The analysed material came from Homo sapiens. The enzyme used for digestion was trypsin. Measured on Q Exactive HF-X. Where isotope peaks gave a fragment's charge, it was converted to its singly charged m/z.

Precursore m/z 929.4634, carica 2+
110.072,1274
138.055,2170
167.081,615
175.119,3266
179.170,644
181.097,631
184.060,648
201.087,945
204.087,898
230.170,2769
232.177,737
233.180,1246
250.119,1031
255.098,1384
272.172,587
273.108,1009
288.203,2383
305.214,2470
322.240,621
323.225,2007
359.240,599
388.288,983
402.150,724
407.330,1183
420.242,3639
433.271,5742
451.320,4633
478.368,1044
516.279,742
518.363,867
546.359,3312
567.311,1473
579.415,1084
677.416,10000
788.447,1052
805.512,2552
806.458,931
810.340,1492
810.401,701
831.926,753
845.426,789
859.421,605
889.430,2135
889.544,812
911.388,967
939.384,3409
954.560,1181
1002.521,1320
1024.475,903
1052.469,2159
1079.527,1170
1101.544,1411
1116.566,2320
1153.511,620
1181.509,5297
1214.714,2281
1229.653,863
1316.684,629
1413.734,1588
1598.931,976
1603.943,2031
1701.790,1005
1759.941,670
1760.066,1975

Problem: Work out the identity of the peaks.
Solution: 451.320 y1 +K[+304.2071] | 677.416 y3 +PE | 806.458 y4 +E | 420.242 b1 +[+304.2071]-D | 567.311 b2 +F | 810.340 b3 +Y[+79.9663] | 939.384 b4 +E | 1052.469 b5 +L | 1181.509 b6 +E | 788.447 y4-H2O | 516.279 y6-NH3^2 | 911.388 a4 | 1024.475 a5 | 1153.511 a6 | 305.214 intact tag

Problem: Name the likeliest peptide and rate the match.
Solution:
#1 [+304.2071]-DFY[+79.9663]ELEPEK[+304.2071] (high)

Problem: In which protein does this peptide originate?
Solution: Glycogen phosphorylase, brain form (PYGB, P11216), residues 471 to 479.

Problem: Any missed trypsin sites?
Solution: Missed sites: 0.